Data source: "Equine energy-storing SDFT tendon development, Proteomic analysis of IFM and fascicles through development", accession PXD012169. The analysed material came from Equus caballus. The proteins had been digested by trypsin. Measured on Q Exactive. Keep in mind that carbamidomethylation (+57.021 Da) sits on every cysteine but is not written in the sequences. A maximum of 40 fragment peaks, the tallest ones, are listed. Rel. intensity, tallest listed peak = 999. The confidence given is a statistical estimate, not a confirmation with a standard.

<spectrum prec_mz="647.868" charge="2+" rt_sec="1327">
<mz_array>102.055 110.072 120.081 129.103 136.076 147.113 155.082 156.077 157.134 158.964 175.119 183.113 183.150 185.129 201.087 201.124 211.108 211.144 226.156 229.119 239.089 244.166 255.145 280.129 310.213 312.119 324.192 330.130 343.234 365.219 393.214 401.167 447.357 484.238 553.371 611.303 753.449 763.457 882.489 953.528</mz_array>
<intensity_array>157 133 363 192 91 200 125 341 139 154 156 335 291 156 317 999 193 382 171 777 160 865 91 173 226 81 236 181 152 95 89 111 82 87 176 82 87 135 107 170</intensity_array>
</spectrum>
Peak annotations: y(1) (147.113) | y(2) (244.166) | y(3) (343.234) | y(5) (553.371) | y(7) (753.449) | y(8) (882.489) | y(9) (953.528) | b(2) (229.119) | y(1)-H2O (129.103) | y(2)-H2O (226.156) | b(2)-H2O (211.108) | b(3)-H2O (324.192) | a(1) (102.055) | a(2) (201.124) | int IA-CO (157.134) | int PI-CO (183.150) | int IA (185.129) | int AE (201.087) | int PI (211.144) | int PIV (310.213) | int AEE-H2O (312.119) | int AEE (330.130) | int AEEA (401.167)
Best match: EVIAEEAPIVPK (firm, 99%)
Mods: none | Calculated mass: 1293.7180 Da | Protein: A-kinase anchoring protein 12 (AKAP12, A0A3Q2H659) | Measured neutral mass: 1293.721 Da | Order taken from the database: E1-V2, E6-A7, P8-I9